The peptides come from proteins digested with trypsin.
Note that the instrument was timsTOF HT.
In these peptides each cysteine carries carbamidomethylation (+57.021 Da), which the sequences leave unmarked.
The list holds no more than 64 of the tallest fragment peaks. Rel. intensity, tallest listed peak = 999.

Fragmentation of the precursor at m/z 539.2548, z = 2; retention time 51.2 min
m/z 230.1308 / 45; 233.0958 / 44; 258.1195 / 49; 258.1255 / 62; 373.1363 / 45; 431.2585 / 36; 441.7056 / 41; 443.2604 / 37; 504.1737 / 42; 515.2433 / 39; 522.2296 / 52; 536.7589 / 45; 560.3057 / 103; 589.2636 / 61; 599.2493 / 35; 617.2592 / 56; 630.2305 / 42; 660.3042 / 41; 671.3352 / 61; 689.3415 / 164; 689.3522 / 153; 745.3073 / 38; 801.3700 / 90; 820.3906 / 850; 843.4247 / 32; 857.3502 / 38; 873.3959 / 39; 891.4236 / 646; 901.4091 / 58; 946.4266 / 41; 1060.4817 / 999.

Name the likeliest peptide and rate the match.
WAMEENLGK
Confidence: almost certain, 99%

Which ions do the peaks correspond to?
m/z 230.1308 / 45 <a2>; 233.0958 / 44 <unknown>; 258.1195 / 49 <unknown>; 258.1255 / 62 <b2>; 373.1363 / 45 <int EEN>; 431.2585 / 36 <y4>; 441.7056 / 41 <unknown>; 443.2604 / 37 <unknown>; 504.1737 / 42 <int MEEN>; 515.2433 / 39 <unknown>; 522.2296 / 52 <unknown>; 536.7589 / 45 <unknown>; 560.3057 / 103 <y5>; 589.2636 / 61 <unknown>; 599.2493 / 35 <unknown>; 617.2592 / 56 <unknown>; 630.2305 / 42 <unknown>; 660.3042 / 41 <unknown>; 671.3352 / 61 <y6-H2O>; 689.3415 / 164 <y6>; 689.3522 / 153 <unknown>; 745.3073 / 38 <unknown>; 801.3700 / 90 <unknown>; 820.3906 / 850 <y7>; 843.4247 / 32 <unknown>; 857.3502 / 38 <b7-NH3>; 873.3959 / 39 <unknown>; 891.4236 / 646 <y8>; 901.4091 / 58 <unknown>; 946.4266 / 41 <unknown>; 1060.4817 / 999 <unknown>.

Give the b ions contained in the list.
b2.

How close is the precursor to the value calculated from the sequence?
The calculated m/z comes out at 539.2553, for an error of -1.0 ppm.